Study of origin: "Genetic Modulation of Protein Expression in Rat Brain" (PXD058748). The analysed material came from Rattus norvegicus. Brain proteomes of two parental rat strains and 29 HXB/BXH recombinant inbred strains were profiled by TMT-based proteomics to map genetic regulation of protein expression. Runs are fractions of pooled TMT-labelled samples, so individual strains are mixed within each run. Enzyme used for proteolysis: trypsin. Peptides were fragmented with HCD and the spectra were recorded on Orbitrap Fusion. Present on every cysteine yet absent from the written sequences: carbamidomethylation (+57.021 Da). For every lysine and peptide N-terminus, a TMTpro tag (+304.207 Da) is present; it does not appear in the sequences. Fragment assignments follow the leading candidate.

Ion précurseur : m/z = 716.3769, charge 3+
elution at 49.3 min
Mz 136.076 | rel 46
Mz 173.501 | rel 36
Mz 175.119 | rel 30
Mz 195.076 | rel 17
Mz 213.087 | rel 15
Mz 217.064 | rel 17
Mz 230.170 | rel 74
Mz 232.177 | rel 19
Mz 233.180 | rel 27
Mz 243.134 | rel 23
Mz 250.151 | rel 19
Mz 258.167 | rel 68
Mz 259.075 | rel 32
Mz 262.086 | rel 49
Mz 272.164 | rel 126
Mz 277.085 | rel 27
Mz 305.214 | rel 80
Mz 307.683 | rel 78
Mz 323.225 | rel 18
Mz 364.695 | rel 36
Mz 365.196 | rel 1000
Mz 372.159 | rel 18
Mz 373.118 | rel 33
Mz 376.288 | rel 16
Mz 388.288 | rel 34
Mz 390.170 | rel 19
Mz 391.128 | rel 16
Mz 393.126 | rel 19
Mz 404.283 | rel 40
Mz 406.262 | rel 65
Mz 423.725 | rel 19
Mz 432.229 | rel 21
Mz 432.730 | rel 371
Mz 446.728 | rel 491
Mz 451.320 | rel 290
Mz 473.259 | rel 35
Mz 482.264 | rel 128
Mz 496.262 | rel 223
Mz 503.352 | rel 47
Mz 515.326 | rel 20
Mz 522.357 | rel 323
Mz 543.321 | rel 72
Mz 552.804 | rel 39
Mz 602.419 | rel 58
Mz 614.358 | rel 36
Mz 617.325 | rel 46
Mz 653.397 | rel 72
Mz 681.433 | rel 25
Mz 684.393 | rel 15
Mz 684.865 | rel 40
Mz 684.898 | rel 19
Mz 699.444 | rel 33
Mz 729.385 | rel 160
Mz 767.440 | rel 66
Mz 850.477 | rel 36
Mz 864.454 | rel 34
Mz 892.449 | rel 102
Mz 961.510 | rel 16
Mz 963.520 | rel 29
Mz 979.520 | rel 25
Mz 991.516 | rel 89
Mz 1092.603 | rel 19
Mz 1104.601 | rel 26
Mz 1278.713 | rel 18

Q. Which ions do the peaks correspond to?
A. 136.076 = Imm-Y, 243.134 = int(LE), 259.075 = int(EM(+15.99)-H2O), 262.086 = int(M(+15.99)N), 272.164 = b2(2+), 277.085 = int(EM(+15.99)), 305.214 = whole tag, 307.683 = b3(2+), 365.196 = b4(2+), 372.159 = int(LEM(+15.99)-H2O), 373.118 = int(EM(+15.99)N-H2O), 390.170 = int(LEM(+15.99)), 391.128 = int(EM(+15.99)N), 393.126 = int(M(+15.99)NM), 406.262 = b1, 446.728 = b5(2+), 451.320 = y1, 496.262 = b6(2+), 515.326 = a2, 522.357 = y2, 543.321 = b2, 552.804 = b7(2+), 614.358 = b3, 617.325 = b8(2+), 653.397 = y3, 729.385 = b4, 767.440 = y4, 850.477 = y5-CH4SO, 864.454 = a5, 892.449 = b5, 963.520 = a6, 979.520 = y6-CH4SO, 991.516 = b6, 1092.603 = y7-CH4SO, 1104.601 = b7

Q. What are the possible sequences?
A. THADYVLEM(+15.99)NMAK 99%